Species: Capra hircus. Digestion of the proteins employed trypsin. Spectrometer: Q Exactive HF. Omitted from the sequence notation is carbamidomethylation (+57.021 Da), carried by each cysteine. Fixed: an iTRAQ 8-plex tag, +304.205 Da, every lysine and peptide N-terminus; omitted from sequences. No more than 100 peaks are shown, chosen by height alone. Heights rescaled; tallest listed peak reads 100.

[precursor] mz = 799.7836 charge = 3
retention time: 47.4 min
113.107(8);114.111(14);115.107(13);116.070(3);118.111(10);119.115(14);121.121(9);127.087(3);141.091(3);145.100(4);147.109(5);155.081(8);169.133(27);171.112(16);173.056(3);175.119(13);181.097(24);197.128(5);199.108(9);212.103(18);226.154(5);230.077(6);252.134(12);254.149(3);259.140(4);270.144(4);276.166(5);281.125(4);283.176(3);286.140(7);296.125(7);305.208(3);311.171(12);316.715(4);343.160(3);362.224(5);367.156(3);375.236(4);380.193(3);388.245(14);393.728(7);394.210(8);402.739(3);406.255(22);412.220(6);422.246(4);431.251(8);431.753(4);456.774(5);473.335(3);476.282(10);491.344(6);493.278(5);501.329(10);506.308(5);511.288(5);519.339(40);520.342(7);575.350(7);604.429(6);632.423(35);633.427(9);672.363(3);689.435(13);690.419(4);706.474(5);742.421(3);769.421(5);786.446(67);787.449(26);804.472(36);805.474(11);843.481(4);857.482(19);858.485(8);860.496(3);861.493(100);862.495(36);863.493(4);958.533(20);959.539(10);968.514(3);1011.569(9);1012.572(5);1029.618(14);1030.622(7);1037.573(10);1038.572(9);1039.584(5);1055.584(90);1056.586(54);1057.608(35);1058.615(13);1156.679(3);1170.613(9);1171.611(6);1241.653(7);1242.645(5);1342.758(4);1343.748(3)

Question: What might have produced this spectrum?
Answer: TLLGDGPVVADPTAPNVTVTR
Estimated confidence: 99%

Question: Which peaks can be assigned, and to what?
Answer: y1+ +R = 175.119 | y2+ +T = 276.166 | y3+ +V = 375.236 | y4+ +T = 476.282 | y5+ +V = 575.350 | y7+ +PN = 786.446 | y7++ = 393.728 | y8+ +A = 857.482 | y10+ +PT = 1055.584 | y11+ +D = 1170.613 | y12+ +A = 1241.653 | b1+ +T = 406.255 | b2+ +L = 519.339 | b3+ +L = 632.423 | b5+ +GD = 804.472 | b6+ +G = 861.493 | b7+ +P = 958.533 | b8+ +V = 1057.608 | b9+ +V = 1156.679 | b11+ +AD = 1342.758 | y2-NH3+ = 259.140 | y6-NH3+ = 672.363 | y7-NH3+ = 769.421 | y10-H2O+ = 1037.573 | b2-H2O+ = 501.329 | b6-H2O+ = 843.481 | a2+ = 491.344 | a3+ = 604.429 | a8+ = 1029.618 | internal GP-CO = 127.087 | internal GP = 155.081 | internal PV-CO = 169.133 | internal LG = 171.112 | internal GD = 173.056 | internal PT-H2O = 181.097 | internal PV = 197.128 | internal PT = 199.108 | internal PN = 212.103 | internal GDG = 230.077 | internal PTA-H2O = 252.134 | internal GPV = 254.149 | internal PTA = 270.144 | internal LGD = 286.140 | internal PNV = 311.171 | internal LGDG = 343.160 | internal PNVT = 412.220 | internal PNVTV = 511.288 | reporter ion = 113.107 | reporter ion = 114.111 | reporter ion = 115.107 | reporter ion = 118.111 | reporter ion = 119.115 | reporter ion = 121.121 | b2+ isotope = 520.342 | b3+ isotope = 633.427 | y7+ isotope = 787.449 | b5+ isotope = 805.474 | y8+ isotope = 858.485 | b6+ isotope = 862.495 | b6+ 2nd isotope = 863.493 | b7+ isotope = 959.539 | a8+ isotope = 1030.622 | y10-H2O+ isotope = 1038.572 | y10-H2O+ 2nd isotope = 1039.584 | y10+ isotope = 1056.586 | b8+ isotope = 1058.615 | y11+ isotope = 1171.611

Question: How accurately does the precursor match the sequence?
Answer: Referenced to the computed m/z of 799.7812, the error is +3.0 ppm.

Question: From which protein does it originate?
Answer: Rho GDP dissociation inhibitor beta (A0A8C2N8S9), residues 122 to 142 (other genes whose proteins hold it: 3).